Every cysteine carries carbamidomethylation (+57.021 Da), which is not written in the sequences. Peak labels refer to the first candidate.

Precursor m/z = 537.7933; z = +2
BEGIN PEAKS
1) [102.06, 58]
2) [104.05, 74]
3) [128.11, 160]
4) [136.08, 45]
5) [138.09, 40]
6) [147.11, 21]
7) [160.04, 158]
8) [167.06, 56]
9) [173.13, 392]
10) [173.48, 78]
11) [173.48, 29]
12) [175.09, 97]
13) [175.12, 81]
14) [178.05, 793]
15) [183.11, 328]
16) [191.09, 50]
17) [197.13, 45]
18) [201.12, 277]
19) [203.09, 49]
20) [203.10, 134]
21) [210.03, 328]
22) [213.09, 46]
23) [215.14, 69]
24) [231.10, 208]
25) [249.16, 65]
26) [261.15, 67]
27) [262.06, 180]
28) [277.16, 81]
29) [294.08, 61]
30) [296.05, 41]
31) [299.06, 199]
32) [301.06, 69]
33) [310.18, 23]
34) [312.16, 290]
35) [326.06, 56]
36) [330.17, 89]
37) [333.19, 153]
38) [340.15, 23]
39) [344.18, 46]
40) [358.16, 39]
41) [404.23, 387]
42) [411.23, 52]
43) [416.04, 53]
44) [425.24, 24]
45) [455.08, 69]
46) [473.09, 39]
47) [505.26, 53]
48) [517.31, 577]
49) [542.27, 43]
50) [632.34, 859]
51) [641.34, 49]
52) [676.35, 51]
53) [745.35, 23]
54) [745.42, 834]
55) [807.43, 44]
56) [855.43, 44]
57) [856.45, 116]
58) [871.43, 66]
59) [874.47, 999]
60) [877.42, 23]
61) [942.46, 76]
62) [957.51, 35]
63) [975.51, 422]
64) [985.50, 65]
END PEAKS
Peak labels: y1+ 175.12, y3+ 333.19, y4+ 404.23, y5+ 517.31, y6+ 632.34, y7+ 745.42, y8+ 874.47, y9+ 975.51, b2+ 201.12, b3+ 330.17, y8-H2O+ 856.45, y9-H2O+ 957.51, b2-H2O+ 183.11, b3-H2O+ 312.16, b4-H2O+ 425.24, a2+ 173.13, internal-TE-CO 203.10, internal-TE-H2O 213.09, internal-TE 231.10, internal-ELD-H2O 340.15, internal-TEL 344.18, internal-ELD 358.16, Imm-E 102.06
Sequences that fit:
- VTELDIASAR (very high)
Mods: none
Formula: C45H79N13O17
Monoisotopic mass: 1073.5717 Da
Bonds covered: 8 of 9
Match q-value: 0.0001
Source protein: Outer membrane protein assembly factor BamA (Dvul_0891, A0A0H3A6Z6)
Taxon: Nitratidesulfovibrio vulgaris
Residues the ladder does not order: S8-A9

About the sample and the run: Organism of origin: Nitratidesulfovibrio vulgaris str. Hildenborough. Protease used: trypsin. Recorded with HCD fragmentation (instrument: Orbitrap Fusion).